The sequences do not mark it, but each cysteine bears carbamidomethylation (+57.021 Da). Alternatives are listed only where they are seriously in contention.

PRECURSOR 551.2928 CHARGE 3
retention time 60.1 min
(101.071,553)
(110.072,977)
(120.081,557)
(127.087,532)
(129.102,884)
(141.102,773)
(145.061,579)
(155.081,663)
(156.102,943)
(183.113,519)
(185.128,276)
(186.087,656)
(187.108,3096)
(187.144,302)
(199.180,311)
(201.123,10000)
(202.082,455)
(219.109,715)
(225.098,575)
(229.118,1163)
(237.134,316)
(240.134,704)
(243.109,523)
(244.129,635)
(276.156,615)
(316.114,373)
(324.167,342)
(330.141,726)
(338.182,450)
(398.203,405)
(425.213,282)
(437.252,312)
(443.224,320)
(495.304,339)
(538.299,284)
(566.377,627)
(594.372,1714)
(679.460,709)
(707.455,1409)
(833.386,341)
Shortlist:
#1 DISGGQLLLSHVTSGPA, 25%
Identified fragments: y2 (187.108) | y3 (244.129) | b2 (229.118) | a2 (201.123) | int. GP-CO (127.087) | int. SG (145.061) | int. GP (155.081) | int. GQ (186.087) | int. SGG (202.082) | int. SH (225.098) | int. HV (237.134) | int. GGQ (243.109) | int. SHV (324.167) | int. SGGQ (330.141) | int. LSH (338.182) | int. SHVT (425.213) | int. LSHV (437.252) | imm(Q) (101.071) | imm(H) (110.072)

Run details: The biological source of the sample is Synechococcus elongatus PCC 7942 = FACHB-805. The study examines how thylakoid membranes and photosynthetic complexes are formed in the cyanobacterium Synechococcus elongatus PCC 7942. Thylakoid biogenesis was modulated by light: cultures were grown 14 days under growth light or high light, then the high-light culture was moved to low light for 5 days. Thylakoid membrane proteomes were compared across these stages by label-free quantification. Conditions of this sample: strain: PCC 7942; material: isolated thylakoid membranes; genotype: wild type; medium: BG11; treatment: growth light (40 µmol photons m-2 s-1); time: 14 days. For digestion, trypsin was used. The instrument in this experiment was Q Exactive.